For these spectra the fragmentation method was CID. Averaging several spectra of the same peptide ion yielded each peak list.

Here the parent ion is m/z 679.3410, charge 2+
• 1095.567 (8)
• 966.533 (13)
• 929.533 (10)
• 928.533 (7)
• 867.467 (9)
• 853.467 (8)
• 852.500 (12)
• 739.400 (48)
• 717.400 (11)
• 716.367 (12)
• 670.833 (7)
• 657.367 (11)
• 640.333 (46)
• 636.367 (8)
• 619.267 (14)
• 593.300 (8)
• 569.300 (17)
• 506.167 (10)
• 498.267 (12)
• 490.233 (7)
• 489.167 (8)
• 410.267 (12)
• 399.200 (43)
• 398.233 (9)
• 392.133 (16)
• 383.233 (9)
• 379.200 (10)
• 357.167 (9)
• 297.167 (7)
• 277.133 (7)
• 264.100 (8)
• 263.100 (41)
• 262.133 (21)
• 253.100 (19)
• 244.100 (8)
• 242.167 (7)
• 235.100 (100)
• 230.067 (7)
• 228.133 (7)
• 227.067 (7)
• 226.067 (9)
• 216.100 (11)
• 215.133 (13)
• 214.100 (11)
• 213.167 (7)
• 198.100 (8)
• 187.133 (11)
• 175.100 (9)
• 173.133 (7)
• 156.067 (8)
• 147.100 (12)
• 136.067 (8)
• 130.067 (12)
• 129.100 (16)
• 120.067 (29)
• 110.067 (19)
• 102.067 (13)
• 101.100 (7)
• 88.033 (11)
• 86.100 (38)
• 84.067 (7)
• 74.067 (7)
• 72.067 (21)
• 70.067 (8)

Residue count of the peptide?
12 residues in total.

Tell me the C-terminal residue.
K (lysine).

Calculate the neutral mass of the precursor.
Neutral mass: 1356.667 Da; formula: (m/z − 1.00728) × 2.

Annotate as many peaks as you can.
235.100 (a2), 739.400 (y7), 640.333 (y6), 399.200 (y3), 263.100 (b2), 262.133 (y2), 569.300 (y5), 129.100 (y1-H2O), 392.133 (b3), 619.267 (b5), 966.533 (y9), 498.267 (y4), 852.500 (y8), 379.200 (int AAVH), 398.233 (int NLVA), 1095.567 (y10), 489.167 (b4-NH3), 264.100 (b2 13C), 228.133 (int NL), 670.833 (precursor-NH3^2)

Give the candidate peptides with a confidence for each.
- DFENLVAAVHDK: 99%